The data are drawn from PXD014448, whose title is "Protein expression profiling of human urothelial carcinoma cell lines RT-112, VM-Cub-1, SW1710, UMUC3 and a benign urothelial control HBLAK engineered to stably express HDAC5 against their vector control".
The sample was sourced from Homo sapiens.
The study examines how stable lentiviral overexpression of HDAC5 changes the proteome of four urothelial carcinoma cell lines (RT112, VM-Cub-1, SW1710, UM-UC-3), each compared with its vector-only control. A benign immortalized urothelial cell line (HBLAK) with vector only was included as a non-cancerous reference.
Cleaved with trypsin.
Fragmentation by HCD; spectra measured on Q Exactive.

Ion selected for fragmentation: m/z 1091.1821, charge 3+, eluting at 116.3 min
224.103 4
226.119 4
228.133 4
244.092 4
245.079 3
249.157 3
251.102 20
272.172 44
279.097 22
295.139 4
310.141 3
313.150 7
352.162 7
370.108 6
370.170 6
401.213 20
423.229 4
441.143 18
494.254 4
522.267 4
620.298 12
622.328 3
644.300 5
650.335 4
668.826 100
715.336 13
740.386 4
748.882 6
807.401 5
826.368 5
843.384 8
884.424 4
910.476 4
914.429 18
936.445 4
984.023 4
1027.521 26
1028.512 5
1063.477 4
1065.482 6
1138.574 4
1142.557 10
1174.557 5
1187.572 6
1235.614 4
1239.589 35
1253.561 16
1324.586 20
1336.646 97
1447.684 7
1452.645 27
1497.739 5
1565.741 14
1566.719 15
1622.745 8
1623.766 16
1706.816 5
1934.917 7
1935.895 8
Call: DYLGDFIEHYAQLGPSQPPDLAQAQDEPR via the M+1 peak - strong; or DYLGDFIEHYAQLGPSQ[Deamidated]PPDLAQAQDEPR - very weak
The extra dalton could be deamidation or an isotope peak.
Mods: none | Elemental formula: C145H212N38O49 | Monoisotopic mass: 3269.5265 Da | Intensity explained: 77% | Source protein: Transcriptional activator protein Pur-alpha (PURA, Q00577) | Organism: Homo sapiens | Precursor neutral mass: 3270.524 Da (M+1 peak)
Fragment assignments, assuming the first:
m/z 272.172: y2
m/z 401.213: y3
m/z 644.300: y5
m/z 715.336: y6
m/z 843.384: y7
m/z 914.429: y8
m/z 1027.521: y9
m/z 1142.557: y10
m/z 1239.589: y11
m/z 620.298: y11++
m/z 1336.646: y12
m/z 668.826: y12++
m/z 279.097: b2
m/z 1253.561: b10
m/z 1324.586: b11
m/z 1452.645: b12
m/z 1565.741: b13
m/z 1622.745: b14
m/z 1934.917: b17
m/z 826.368: y7-NH3
m/z 1447.684: y13-NH3
m/z 251.102: a2
m/z 226.119: int(QP)
m/z 244.092: int(QD)
m/z 245.079: int(DE)
m/z 295.139: int(PSQ-H2O)
m/z 310.141: int(PPD)
m/z 313.150: int(PSQ)
m/z 370.170: int(GPSQ)